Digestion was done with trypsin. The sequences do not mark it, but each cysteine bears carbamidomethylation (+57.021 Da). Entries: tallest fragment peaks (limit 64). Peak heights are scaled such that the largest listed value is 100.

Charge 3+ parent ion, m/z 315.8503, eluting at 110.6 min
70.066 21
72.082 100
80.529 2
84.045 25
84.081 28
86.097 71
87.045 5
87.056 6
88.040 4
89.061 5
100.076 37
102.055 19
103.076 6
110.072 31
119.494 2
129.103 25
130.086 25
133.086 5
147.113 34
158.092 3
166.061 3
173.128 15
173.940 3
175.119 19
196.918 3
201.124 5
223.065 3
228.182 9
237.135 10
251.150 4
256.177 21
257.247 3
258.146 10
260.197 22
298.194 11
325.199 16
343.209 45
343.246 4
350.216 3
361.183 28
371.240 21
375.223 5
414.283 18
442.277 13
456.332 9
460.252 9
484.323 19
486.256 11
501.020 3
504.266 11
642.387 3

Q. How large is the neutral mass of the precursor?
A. Computed: 944.529 Da. Method: (m/z − 1.00728) × 3.

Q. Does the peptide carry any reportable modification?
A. No.

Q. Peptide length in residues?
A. 8 residues.

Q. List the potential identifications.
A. RVSVEDIK (99%)

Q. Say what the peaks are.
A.
mz,ion
147.113,y1
260.197,y2
375.223,y3
504.266,y4
256.177,b2
343.209,b3
442.277,b4
129.103,y1-H2O
130.086,y1-NH3
486.256,y4-H2O
325.199,b3-H2O
228.182,a2
414.283,a4
72.082,imm(V)
84.045,imm(E-H2O)
84.081,imm(K-NH3)
86.097,imm(L/I)
88.040,imm(D)
102.055,imm(E)

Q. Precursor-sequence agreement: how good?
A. Theoretical m/z = 315.8503, thus error = 0.0 ppm.

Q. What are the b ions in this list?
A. b2, b3 and b4.

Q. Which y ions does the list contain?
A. y1, y2, y3 and y4.